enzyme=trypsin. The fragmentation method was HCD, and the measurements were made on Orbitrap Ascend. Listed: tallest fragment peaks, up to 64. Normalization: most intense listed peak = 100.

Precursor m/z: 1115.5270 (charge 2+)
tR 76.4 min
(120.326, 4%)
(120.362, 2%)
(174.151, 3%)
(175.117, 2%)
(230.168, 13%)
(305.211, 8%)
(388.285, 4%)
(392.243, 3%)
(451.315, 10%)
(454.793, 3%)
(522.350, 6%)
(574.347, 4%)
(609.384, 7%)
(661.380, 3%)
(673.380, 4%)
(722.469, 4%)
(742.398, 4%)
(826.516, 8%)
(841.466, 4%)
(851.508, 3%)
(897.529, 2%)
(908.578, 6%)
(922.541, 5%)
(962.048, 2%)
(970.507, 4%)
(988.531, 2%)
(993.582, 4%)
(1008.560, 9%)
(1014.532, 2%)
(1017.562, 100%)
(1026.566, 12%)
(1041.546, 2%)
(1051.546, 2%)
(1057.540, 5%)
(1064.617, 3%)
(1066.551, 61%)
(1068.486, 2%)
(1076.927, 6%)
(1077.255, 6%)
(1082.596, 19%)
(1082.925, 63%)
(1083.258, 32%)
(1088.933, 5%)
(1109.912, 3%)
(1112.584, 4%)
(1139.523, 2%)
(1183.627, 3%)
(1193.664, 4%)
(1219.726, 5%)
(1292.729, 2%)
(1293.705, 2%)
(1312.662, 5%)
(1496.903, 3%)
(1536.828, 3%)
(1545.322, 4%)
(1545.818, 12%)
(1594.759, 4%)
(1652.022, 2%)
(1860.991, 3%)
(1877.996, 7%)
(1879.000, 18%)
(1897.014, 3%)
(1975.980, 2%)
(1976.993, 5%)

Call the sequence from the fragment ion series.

In neutral form, the 2+ precursor at m/z 1115.5270 has a mass of 2229.039 Da.

Here is the y series, read from the C-terminus and starting from water plus a proton (19.018):
y1 451.315: +432.297 = K(+304.21)
y2 522.350: +71.035 = A
y3 609.384: +87.034 = S
y4 722.469: +113.085 = L/I
y5 851.508: +129.039 = E
y6 922.541: +71.033 = A
y7 993.582: +71.041 = A
y8 1064.617: +71.035 = A
y9 1193.664: +129.047 = E
y10 1292.729: +99.065 = V
What remains between the final y ion and the whole peptide (MH+)? 937.32 = a stretch that the mass alone does not identify

Combined: <gap 937.32>VEAAAELSAK[TMTpro]. These steps give only the mass of each gap. L stands for leucine or isoleucine, which have the same mass.

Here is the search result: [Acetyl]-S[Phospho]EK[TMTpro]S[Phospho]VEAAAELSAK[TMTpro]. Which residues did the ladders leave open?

- [Acetyl]-S[Phospho]EK[TMTpro]S[Phospho]: calculated 937.352, observed 937.32
The peptide's calculated mass is 2229.083 Da.

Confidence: probable, 90%
Peak identities: 305.211 [tag ion], 451.315 [y1], 522.350 [y2], 609.384 [y3], 673.380 [b3-H3PO4], 722.469 [y4], 851.508 [y5], 897.529 [y12-H3PO4^2], 922.541 [y6], 962.048 [y13-H3PO4^2], 993.582 [y7], 1064.617 [y8], 1066.551 [prec-H3PO4^2], 1068.486 [b6-H3PO4], 1139.523 [b7-H3PO4], 1193.664 [y9], 1292.729 [y10]